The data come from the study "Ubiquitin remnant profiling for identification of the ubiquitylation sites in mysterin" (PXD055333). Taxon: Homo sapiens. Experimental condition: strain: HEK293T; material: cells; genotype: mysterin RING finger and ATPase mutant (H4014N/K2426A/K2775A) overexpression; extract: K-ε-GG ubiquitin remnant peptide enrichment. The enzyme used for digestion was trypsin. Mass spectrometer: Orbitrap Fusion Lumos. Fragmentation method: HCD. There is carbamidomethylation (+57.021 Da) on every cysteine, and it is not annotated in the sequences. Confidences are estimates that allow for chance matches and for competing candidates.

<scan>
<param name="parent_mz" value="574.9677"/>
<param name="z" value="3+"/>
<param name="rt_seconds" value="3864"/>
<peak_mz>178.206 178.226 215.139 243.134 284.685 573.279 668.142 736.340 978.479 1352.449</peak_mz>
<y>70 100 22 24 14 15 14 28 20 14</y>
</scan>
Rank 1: LEFIK[GG]EIGYTHMK, 0.90
Modifications: a diglycine remnant of ubiquitin on K5
Explained intensity: 29%
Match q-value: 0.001
Stretches of unproven order: L1-E2, F3-K5, E6-I7, G8-K13
Peak labels:
y6+: 736.34
y8+: 978.48
b2+: 243.13
a2+: 215.14